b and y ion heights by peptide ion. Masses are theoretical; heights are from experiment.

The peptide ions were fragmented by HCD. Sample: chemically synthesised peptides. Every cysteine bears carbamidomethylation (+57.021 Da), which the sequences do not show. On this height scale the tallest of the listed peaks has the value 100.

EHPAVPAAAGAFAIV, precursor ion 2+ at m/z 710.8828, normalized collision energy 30
231.170 21 y2
267.109 14 b2
302.207 1 y3
387.201 5 b8^2
422.719 16 b9^2
435.199 4 b4
451.230 100 b10^2
486.749 97 b11^2
534.267 19 b5
560.283 40 b12^2
595.801 25 b13^2
652.343 2 b14^2
702.357 2 b7
773.394 6 b8
844.431 6 b9
887.499 1 y10
901.453 11 b10
972.490 42 b11
1119.558 7 b12
1190.595 22 b13

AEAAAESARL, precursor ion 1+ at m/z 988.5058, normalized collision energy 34
201.087 40 b2
272.124 92 b3
288.203 12 y2
343.161 84 b4
359.240 16 y3
414.198 40 b5
446.272 88 y4
543.241 24 b6
575.315 8 y5
630.273 16 b7
646.352 8 y6
701.310 8 b8
717.389 8 y7
788.426 100 y8
857.411 44 b9

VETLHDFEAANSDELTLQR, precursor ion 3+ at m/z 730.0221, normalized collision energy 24
175.119 2 y1
229.118 31 b2
303.178 3 y2
330.166 20 b3
416.262 3 y3
443.250 11 b4
486.227 1 b8^2
517.309 11 y4
521.746 4 b9^2
538.273 2 y9^2
557.264 2 b10^2
573.791 4 y10^2
580.309 5 b5
609.310 2 y11^2
614.286 1 b11^2
630.393 7 y5
657.802 4 b12^2
695.336 2 b6
715.315 2 b13^2
747.365 63 y13^2
759.436 6 y6
779.836 2 b14^2
804.879 40 y14^2
836.378 1 b15^2
842.404 1 b7
873.408 77 y15^2
874.463 7 y7
929.950 100 y16^2
961.495 5 y8
971.447 4 b8
980.474 43 y17^2
1007.474 1 b18^2
1042.484 7 b9
1075.538 4 y9
1113.521 5 b10
1227.564 2 b11

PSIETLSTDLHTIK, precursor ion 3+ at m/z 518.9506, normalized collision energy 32
147.113 35 y1
185.092 49 b2
249.655 6 y4^2
260.197 12 y2
298.176 18 b3
306.197 12 y5^2
361.245 22 y3
363.711 7 y6^2
414.235 18 y7^2
427.219 38 b4
457.751 17 y8^2
498.303 34 y4
514.293 5 y9^2
528.266 59 b5
564.817 5 y10^2
597.804 5 b11^2
611.388 38 y5
629.338 9 y11^2
641.350 12 b6
648.328 6 b12^2
685.880 4 y12^2
726.414 44 y6
729.396 9 y13^2
827.462 55 y7
914.494 100 y8
944.457 7 b9
1027.578 17 y9
1128.626 16 y10
1257.668 8 y11

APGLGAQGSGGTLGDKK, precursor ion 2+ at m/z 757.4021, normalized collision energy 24
147.113 12 y1
169.097 9 b2
226.119 12 b3
275.208 57 y2
339.203 23 b4
390.235 4 y3
396.224 15 b5
447.256 14 y4
467.261 20 b6
524.275 5 y11^2
559.794 2 y12^2
560.340 6 y5
588.304 16 y13^2
595.320 28 b7
644.846 18 y14^2
652.341 6 b8
661.388 3 y6
673.357 88 y15^2
684.349 2 b16^2
718.409 5 y7
721.884 100 y16^2
775.431 13 y8
796.395 3 b10
853.416 2 b11
862.463 9 y9
919.484 44 y10
954.464 5 b12
1047.543 24 y11
1067.548 10 b13
1118.580 14 y12
1124.569 4 b14
1175.601 51 y13
1239.596 46 b15
1288.686 2 y14
1345.707 18 y15
1367.691 9 b16

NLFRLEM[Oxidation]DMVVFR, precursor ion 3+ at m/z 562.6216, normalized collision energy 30
175.119 13 y1
228.134 12 b2
322.187 13 y2
421.256 43 y3
518.250 3 b8^2
520.324 44 y4
531.304 3 b4
644.388 2 b5
651.365 13 y5
656.331 9 y10^2
729.865 100 y11^2
766.392 10 y6
773.430 8 b6
786.407 8 y12^2
913.427 2 y7
1035.493 9 b8
1166.533 2 b9

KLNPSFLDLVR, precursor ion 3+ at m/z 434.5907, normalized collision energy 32
175.119 21 y1
242.186 2 b2
270.661 1 b5^2
274.187 17 y2
356.229 19 b3
387.271 47 y3
425.245 2 y7^2
453.282 5 b4
502.298 100 y4
540.314 17 b5
615.382 38 y5
687.382 27 b6
762.451 20 y6
849.483 2 y7
915.493 3 b8

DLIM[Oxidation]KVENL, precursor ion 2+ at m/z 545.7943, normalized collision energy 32
132.102 30 y1
229.118 100 b2
246.145 20 y2
342.202 20 b3
423.225 7 b7^2
431.739 23 y7^2
474.256 2 y4
488.281 16 y8^2
489.238 11 b4
602.351 32 y5
617.333 23 b5
716.401 20 b6
749.386 61 y6
845.444 25 b7
862.470 27 y7
959.487 9 b8

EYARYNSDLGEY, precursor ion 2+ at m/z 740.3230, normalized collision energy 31
182.081 80 y1
293.113 56 b2
368.145 10 y3
500.212 8 b8^2
520.251 11 b4
585.265 5 b10^2
797.358 9 b6
884.390 9 b7
999.417 100 b8
1112.501 46 b9
1169.522 51 b10
1187.533 8 y10
1298.565 32 b11

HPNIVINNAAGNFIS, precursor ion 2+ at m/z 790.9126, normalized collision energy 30
110.071 4 imm(H)
219.134 11 y2
235.119 28 b2
366.202 3 y3
394.724 3 b7^2
451.746 46 b8^2
462.246 8 b4
487.264 83 b9^2
522.783 34 b10^2
551.294 11 b11^2
561.314 21 b5
608.304 8 y6
674.398 23 b6
681.849 100 b13^2
788.441 12 b7
902.484 19 b8
973.521 32 b9
1044.558 26 b10
1101.580 15 b11
1215.623 32 b12
1362.691 13 b13